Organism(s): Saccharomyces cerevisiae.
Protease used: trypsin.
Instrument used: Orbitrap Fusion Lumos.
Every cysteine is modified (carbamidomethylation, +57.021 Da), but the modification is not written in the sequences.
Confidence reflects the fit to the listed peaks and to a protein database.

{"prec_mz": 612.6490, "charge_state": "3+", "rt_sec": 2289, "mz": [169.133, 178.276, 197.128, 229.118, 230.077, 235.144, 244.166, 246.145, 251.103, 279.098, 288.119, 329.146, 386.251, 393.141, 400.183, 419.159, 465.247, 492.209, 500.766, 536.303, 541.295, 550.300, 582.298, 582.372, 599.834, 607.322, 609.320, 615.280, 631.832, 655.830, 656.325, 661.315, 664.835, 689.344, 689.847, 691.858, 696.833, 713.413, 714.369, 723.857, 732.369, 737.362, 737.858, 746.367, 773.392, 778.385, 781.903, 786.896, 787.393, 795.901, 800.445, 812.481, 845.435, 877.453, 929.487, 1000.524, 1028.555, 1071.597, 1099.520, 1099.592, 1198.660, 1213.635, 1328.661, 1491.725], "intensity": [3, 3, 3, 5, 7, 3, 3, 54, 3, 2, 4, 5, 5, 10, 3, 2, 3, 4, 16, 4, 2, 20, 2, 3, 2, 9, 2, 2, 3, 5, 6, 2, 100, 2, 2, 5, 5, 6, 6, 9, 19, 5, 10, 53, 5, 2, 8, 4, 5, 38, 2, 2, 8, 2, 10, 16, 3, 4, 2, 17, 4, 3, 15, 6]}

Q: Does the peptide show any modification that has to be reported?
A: The answer is no.

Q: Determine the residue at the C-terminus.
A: Q (glutamine).

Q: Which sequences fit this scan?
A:
1) TKRPVMSEAVNDYVVQ (confidence 0.99)

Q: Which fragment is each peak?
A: [(169.133, "internal-PV-CO"), (197.128, "internal-PV"), (229.118, "y2-NH3"), (230.077, "internal-ND"), (246.145, "y2"), (251.103, "internal-DY-CO"), (279.098, "internal-DY"), (288.119, "internal-SEA"), (329.146, "internal-VND"), (386.251, "b3"), (393.141, "internal-NDY"), (400.183, "internal-AVND"), (419.159, "internal-MSEA"), (465.247, "b8²⁺"), (492.209, "internal-VNDY"), (500.766, "b9²⁺"), (541.295, "b10-H2O²⁺"), (550.300, "b10²⁺"), (582.372, "b5"), (607.322, "b11²⁺"), (615.280, "internal-PVMSEA"), (655.830, "b12-H2O²⁺"), (656.325, "b12-NH3²⁺"), (664.835, "b12²⁺"), (713.413, "b6"), (737.362, "b13-H2O²⁺"), (737.858, "b13-NH3²⁺"), (746.367, "b13²⁺"), (786.896, "b14-H2O²⁺"), (787.393, "b14-NH3²⁺"), (795.901, "b14²⁺"), (800.445, "b7"), (845.435, "b15²⁺"), (929.487, "b8"), (1000.524, "b9"), (1071.597, "a10"), (1099.592, "b10"), (1213.635, "b11"), (1328.661, "b12"), (1491.725, "b13")]

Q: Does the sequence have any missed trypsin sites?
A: 1 in total, after K2.

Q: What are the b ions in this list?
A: b3, b5, b6, b7, b8, b9, b10, b11, b12, b13, b14 and b15.